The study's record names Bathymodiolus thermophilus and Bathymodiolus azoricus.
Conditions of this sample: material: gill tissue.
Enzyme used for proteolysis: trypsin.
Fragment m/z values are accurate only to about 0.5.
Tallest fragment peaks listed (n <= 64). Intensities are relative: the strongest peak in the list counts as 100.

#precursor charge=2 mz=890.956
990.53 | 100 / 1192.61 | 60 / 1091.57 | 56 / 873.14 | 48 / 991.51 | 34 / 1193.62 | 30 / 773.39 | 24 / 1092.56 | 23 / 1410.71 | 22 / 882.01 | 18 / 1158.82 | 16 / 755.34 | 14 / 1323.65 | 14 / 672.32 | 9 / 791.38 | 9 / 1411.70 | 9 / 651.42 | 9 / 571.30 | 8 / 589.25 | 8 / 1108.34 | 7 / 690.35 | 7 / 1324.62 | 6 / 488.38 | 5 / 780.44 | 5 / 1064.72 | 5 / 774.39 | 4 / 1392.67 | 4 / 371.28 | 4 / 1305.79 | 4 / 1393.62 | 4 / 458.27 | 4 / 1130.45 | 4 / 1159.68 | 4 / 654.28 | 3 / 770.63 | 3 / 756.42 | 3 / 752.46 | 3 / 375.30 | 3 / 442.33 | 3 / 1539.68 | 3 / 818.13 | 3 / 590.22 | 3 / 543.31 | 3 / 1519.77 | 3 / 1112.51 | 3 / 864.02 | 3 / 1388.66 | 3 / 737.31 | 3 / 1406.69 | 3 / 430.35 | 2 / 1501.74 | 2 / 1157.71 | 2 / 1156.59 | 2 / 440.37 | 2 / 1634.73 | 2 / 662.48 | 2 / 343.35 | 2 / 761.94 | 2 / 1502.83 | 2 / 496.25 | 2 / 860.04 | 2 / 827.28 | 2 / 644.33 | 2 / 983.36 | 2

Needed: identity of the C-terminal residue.
The residue is lysine (K).

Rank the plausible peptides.
  AGIESMTTPLEYLLDK - very strong, 99%

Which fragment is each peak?
371.28 -> b(4) | 375.30 -> y(3) | 430.35 -> a(5) | 458.27 -> b(5) | 488.38 -> y(4) | 571.30 -> b(6)-H2O | 589.25 -> b(6) | 590.22 -> b(6) iso1 | 651.42 -> y(5) | 672.32 -> b(7)-H2O | 690.35 -> b(7) | 773.39 -> b(8)-H2O | 774.39 -> b(8)-H2O iso1 | 780.44 -> y(6) | 791.38 -> b(8) | 882.01 -> parent-H2O(2+) | 990.53 -> y(8) | 991.51 -> y(8) iso1 | 1091.57 -> y(9) | 1092.56 -> y(9) iso1 | 1112.51 -> b(11)-H2O | 1130.45 -> b(11) | 1192.61 -> y(10) | 1193.62 -> y(10) iso1 | 1305.79 -> y(11)-H2O | 1323.65 -> y(11) | 1324.62 -> y(11) iso1 | 1388.66 -> b(13)-H2O | 1392.67 -> y(12)-H2O | 1406.69 -> b(13) | 1410.71 -> y(12) | 1411.70 -> y(12) iso1 | 1501.74 -> b(14)-H2O | 1502.83 -> b(14)-H2O iso1 | 1519.77 -> b(14) | 1539.68 -> y(13)

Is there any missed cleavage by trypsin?
No, none.

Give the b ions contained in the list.
b4, b5, b6, b7, b8, b11, b13 and b14.

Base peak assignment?
That peak, m/z 990.53, is y(8): the last 8 residues (PLEYLLDK), charge 1+.